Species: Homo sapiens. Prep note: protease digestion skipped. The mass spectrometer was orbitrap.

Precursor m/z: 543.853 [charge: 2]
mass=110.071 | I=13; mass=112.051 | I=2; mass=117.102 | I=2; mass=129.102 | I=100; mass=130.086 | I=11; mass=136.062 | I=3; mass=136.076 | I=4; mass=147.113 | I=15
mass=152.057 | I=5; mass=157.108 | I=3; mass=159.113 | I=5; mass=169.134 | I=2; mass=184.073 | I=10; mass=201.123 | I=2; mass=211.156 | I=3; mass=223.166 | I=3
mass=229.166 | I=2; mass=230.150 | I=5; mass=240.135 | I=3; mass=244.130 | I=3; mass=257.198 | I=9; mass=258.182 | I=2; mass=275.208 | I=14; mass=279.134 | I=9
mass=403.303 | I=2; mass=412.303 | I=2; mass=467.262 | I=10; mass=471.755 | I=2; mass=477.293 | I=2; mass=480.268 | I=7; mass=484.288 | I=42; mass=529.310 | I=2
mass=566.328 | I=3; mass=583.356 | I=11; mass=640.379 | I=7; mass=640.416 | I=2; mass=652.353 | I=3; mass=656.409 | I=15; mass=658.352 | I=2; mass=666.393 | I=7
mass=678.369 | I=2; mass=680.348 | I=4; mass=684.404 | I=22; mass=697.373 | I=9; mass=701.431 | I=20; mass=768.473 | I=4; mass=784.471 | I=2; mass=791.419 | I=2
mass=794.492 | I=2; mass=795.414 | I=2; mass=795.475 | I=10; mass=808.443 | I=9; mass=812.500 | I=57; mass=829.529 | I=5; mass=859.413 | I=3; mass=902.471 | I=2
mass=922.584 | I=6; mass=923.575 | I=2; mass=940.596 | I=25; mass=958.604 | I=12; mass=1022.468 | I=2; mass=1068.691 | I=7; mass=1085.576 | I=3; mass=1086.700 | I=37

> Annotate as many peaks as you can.
147.113  y1
275.208  y2
403.303  y3
484.288  b4
583.356  b5
684.404  b6
812.500  b7
940.596  b8
129.102  y1-H2O
130.086  y1-NH3
257.198  y2-H2O
258.182  y2-NH3
467.262  b4-NH3
566.328  b5-NH3
666.393  b6-H2O
794.492  b7-H2O
795.475  b7-NH3
922.584  b8-H2O
923.575  b8-NH3
656.409  a6
1086.700  parent
201.123  internal-VT
230.150  internal-TK

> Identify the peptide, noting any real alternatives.
RVLDVTKKK - confident, 99%

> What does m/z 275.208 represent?
That peak, m/z 275.208, is y2: the last 2 residues (KK), charge 1+.

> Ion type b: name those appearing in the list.
b4, b5, b6, b7 and b8.